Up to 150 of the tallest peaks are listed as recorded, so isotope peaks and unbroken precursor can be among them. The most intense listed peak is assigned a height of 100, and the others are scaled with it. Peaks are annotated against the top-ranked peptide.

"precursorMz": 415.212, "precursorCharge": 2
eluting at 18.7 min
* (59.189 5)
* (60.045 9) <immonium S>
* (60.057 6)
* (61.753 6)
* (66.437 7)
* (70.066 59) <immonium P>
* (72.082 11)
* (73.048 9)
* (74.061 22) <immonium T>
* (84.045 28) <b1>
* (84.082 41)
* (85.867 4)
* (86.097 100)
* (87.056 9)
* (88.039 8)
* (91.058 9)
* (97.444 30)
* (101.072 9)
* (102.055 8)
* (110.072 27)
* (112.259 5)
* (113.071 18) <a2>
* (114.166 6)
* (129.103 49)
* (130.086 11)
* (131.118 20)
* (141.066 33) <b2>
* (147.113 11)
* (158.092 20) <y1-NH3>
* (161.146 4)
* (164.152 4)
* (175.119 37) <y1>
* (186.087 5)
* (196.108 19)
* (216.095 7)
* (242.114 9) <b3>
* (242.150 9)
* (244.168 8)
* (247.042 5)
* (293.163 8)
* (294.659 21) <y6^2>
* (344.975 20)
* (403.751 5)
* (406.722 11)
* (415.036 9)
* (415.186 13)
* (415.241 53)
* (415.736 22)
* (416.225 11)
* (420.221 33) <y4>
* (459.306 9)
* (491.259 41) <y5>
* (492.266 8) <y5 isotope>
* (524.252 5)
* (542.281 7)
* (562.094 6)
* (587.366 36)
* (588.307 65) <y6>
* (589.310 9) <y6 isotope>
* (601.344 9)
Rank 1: [+26.0157]-GGTPAGSTR (fairly confident)
Modifications: an acetaldehyde adduct on the N-terminus | Intensity explained: 38% | Source protein: Dihydropyrimidinase-related protein 3 (Dpysl3, Q62188) | Residues: 512-520 | Species: Mus musculus | Observed mass: 828.409 Da | Residues the ladder does not order: G6-T8

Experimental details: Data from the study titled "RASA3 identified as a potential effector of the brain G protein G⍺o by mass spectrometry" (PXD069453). organism=Mus musculus. Experimental condition: material: whole brain lysate immunoprecipitate; treatment: control IgG IP; extract: gel plug in-gel tryptic digest. Digestion enzyme: trypsin. Fragmentation: HCD; instrument: Q Exactive Plus.